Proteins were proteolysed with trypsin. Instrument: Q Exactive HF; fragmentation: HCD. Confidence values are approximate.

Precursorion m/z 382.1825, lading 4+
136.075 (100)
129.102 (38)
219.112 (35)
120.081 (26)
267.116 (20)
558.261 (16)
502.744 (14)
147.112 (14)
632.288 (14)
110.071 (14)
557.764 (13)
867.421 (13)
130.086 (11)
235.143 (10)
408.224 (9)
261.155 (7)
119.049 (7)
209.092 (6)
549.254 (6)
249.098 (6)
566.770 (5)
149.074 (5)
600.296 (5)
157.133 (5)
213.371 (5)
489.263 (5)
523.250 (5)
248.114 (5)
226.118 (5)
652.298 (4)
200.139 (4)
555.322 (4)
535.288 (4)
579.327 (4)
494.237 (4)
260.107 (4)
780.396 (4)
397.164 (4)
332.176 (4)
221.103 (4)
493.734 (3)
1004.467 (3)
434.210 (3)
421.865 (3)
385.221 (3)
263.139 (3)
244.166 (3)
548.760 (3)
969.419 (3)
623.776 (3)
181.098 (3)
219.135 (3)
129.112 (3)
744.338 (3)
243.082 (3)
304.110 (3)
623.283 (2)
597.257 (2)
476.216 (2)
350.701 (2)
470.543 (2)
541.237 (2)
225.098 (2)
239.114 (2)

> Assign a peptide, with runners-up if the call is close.
  VYMQHSKEDFNK, probability 99%

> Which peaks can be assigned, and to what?
- 110.071: imm H
- 120.081: imm F
- 129.102: y1-18
- 130.086: y1-17
- 136.075: imm Y
- 147.112: y1
- 225.098: internal HS
- 235.143: a2
- 260.107: internal MQ
- 261.155: y2
- 263.139: b2
- 397.164: internal MQH
- 408.224: y3
- 421.865: y10^3
- 434.210: y7^2
- 476.216: y11^3
- 493.734: y8-18^2
- 494.237: y8-17^2
- 502.744: y8^2
- 523.250: y4
- 557.764: y9-18^2
- 558.261: y9-17^2
- 566.770: y9^2
- 623.283: y10-18^2
- 623.776: y10-17^2
- 632.288: y10^2
- 652.298: y5
- 780.396: y6
- 867.421: y7
- 1004.467: y8

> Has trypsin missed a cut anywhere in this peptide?
1 left uncut: after K7.

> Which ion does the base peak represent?
mz=136.075; ion=imm Y; description=the immonium ion of tyrosine

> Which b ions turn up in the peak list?
b2.